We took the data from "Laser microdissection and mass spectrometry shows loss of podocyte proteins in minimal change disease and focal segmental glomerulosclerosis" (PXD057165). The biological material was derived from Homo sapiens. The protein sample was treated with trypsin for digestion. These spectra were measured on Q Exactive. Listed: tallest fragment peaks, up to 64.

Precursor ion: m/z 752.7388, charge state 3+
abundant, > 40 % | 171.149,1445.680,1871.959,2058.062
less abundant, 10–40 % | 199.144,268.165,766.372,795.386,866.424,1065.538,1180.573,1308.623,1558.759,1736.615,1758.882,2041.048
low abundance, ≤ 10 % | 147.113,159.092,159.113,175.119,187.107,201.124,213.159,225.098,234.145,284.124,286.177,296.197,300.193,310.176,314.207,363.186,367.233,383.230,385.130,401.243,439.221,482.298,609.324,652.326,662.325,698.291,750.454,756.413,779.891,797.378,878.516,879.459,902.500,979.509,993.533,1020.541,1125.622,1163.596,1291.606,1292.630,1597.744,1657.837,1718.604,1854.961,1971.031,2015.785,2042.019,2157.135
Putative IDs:
1) VVSVLTVLHQDWLNGK(fo)EYK (fairly confident)
Precursor error: -0.2 ppm | Explained intensity: 73% | Cleavages seen: 17 of 18 | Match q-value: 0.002 | Precursor neutral mass: 2255.195 Da
What each peak is:
y1 147.113
y2 310.176
y3 439.221
y5 652.326
y6 766.372
y7 879.459
y8 1065.538
y9 1180.573
y10 1308.623
y11 1445.680
y12 1558.759
y12++ 779.891
y13 1657.837
y14 1758.882
y15 1871.959
y16 1971.031
y17 2058.062
y18 2157.135
b2 199.144
b3 286.177
y10-NH3 1291.606
y17-NH3 2041.048
y17-H2O++ 1020.541
b3-H2O 268.165
b4-H2O 367.233
a2 171.149
internal-VS-CO 159.113
internal-VS 187.107
internal-TV 201.124
internal-VL 213.159
internal-VLT-H2O 296.197
internal-SVL 300.193
internal-VLT 314.207
internal-SVLT 401.243
imm W 159.092